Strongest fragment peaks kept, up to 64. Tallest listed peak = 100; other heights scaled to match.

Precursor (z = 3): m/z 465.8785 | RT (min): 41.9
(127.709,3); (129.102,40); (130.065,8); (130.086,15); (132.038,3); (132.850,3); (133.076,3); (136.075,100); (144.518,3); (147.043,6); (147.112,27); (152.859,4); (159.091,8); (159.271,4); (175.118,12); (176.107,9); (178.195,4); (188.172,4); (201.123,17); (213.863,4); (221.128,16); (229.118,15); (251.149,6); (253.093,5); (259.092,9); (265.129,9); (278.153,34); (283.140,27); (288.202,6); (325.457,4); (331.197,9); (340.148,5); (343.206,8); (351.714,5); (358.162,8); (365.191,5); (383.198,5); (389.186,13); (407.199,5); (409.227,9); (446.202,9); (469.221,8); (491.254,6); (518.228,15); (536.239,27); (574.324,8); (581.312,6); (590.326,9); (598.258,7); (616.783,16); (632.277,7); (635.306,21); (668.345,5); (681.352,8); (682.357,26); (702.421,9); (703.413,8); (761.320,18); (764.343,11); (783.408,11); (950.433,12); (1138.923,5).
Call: YD(-18.01)GKWEVEEMK
Probability correct: 0.85
Lower-ranked matches: none of these - 0.15
Modifications: dehydration on D2; Molecular formula: C63H90N14O20S; Calculated monoisotopic mass: 1394.6177 Da; Error: -2.8 ppm; Bonds covered: 8 of 10; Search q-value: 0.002; Organism: Homo sapiens; Precursor neutral mass: 1394.614 Da; Order not fixed by the main ion series: D2-K4
Assignments:
129.102: y(1)-H2O
130.086: y(1)-NH3
136.075: imm. Y
147.112: y(1)
159.091: imm. W
201.123: int EV-CO
229.118: int EV
259.092: int EE
278.153: y(2)
283.140: int D(-18.01)GK
340.148: int EVE-H2O
358.162: int EVE
389.186: y(3)-H2O
407.199: y(3)
446.202: b(4)
469.221: int D(-18.01)GKW
518.228: y(4)-H2O
536.239: y(4)
616.783: y(10)^2+
632.277: b(5)
635.306: y(5)
761.320: b(6)
764.343: y(6)
950.433: y(7)

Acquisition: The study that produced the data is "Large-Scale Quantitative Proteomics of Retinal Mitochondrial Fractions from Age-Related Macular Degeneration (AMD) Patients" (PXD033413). Sample: Homo sapiens. Sample details: material: retinal pigment epithelium, organelle-enriched fraction; clinical group: early AMD (Minnesota Grading System stage 2). Digestion protease: trypsin. The data come from Orbitrap Fusion Lumos.